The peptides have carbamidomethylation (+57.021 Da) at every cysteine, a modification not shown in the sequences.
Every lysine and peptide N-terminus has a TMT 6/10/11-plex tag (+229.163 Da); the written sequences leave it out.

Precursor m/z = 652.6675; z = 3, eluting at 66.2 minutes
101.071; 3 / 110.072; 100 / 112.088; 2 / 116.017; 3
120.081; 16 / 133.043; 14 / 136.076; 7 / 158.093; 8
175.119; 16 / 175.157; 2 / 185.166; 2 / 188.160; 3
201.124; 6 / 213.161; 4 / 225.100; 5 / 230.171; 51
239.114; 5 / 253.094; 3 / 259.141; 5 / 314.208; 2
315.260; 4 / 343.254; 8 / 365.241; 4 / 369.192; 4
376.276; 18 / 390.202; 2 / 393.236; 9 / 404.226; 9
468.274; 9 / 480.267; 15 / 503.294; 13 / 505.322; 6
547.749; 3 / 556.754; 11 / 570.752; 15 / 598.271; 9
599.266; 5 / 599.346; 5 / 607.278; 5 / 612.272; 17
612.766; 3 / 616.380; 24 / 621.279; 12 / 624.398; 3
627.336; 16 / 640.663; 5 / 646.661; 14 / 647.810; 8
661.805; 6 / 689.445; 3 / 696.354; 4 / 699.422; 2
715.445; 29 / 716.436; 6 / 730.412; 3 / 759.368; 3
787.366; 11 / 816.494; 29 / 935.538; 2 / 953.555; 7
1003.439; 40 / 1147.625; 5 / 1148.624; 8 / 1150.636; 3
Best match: YSFCTDHTVLVQTR, firm, 99%
Mods: only the fixed ones; Elemental formula: C83[13C]4H135N22[15N]O26S; Theoretical neutral mass: 1954.9774 Da; Explained intensity: 80%; Cleavages seen: 11 of 13; Neutral mass: 1954.981 Da
Marked peaks:
m/z 175.119: y1 +R
m/z 404.226: y3 +QT
m/z 503.294: y4 +V
m/z 616.380: y5 +L
m/z 715.445: y6 +V
m/z 816.494: y7 +T
m/z 953.555: y8 +H
m/z 393.236: b1 +Y
m/z 480.267: b2 +S
m/z 627.336: b3 +F
m/z 787.366: b4 +C
m/z 1003.439: b6 +TD
m/z 570.752: b7^2+ +H
m/z 621.279: b8^2+ +T
m/z 158.093: y1-17
m/z 259.141: y2-17
m/z 935.538: y8-18
m/z 468.274: y8-18^2+
m/z 612.272: b8-18^2+
m/z 661.805: b9-18^2+
m/z 365.241: a1
m/z 599.346: a3
m/z 759.368: a4
m/z 646.661: precursor-18^3+
m/z 185.166: internal VL-28
m/z 201.124: internal TV
m/z 213.161: internal VL
m/z 225.100: internal DH-28
m/z 239.114: internal HT
m/z 253.094: internal DH
m/z 314.208: internal TVL
m/z 101.071: immonium Q
m/z 110.072: immonium H
m/z 112.088: immonium R-17
m/z 120.081: immonium F
m/z 133.043: immonium C(cam)
m/z 136.076: immonium Y
m/z 230.171: tag ion

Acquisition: organism=Felis catus. The sample: material: serum. The proteins were cleaved with trypsin. Instrument for these spectra: Q Exactive.